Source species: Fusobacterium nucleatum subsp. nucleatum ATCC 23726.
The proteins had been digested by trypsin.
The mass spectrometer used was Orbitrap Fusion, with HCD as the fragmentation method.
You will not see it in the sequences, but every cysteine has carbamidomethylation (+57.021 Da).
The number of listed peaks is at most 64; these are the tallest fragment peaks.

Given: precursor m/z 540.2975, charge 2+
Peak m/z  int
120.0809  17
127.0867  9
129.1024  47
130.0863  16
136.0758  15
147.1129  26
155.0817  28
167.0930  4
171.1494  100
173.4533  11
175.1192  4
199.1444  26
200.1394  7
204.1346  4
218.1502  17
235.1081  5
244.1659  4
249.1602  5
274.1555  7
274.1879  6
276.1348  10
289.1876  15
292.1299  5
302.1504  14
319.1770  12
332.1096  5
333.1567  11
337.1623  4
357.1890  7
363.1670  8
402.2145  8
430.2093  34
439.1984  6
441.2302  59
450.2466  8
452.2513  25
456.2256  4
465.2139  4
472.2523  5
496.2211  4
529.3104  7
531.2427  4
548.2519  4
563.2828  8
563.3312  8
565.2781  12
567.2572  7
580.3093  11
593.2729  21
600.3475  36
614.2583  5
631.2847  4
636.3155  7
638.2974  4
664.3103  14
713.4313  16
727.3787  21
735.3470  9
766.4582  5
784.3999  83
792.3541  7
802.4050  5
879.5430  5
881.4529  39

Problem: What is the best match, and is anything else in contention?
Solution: VVPGFQYAAK
Chance of being right: 0.99

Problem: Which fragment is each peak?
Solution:
m/z 147.1129: y(1)+
m/z 218.1502: y(2)+
m/z 289.1876: y(3)+
m/z 452.2513: y(4)+
m/z 580.3093: y(5)+
m/z 727.3787: y(6)+
m/z 784.3999: y(7)+
m/z 881.4529: y(8)+
m/z 441.2302: y(8)++
m/z 199.1444: b(2)+
m/z 129.1024: y(1)-H2O+
m/z 130.0863: y(1)-NH3+
m/z 563.2828: y(5)-NH3+
m/z 171.1494: a(2)+
m/z 127.0867: internal PG-CO
m/z 155.0817: internal PG
m/z 235.1081: internal YA
m/z 276.1348: internal FQ
m/z 292.1299: internal QY
m/z 302.1504: internal PGF
m/z 333.1567: internal GFQ
m/z 363.1670: internal QYA
m/z 430.2093: internal PGFQ
m/z 439.1984: internal FQY
m/z 496.2211: internal GFQY
m/z 593.2729: internal PGFQY
m/z 664.3103: internal PGFQYA
m/z 120.0809: imm. F
m/z 136.0758: imm. Y
Looks chimeric with: AKSEDFNLLAERPK [z=3] - b(2)+ 200.1394, y(2)+ 244.1659, y(4)+ 529.3104, b(5)+ 531.2427, y(5)+ 600.3475, y(6)+ 713.4313, b(7)+ 792.3541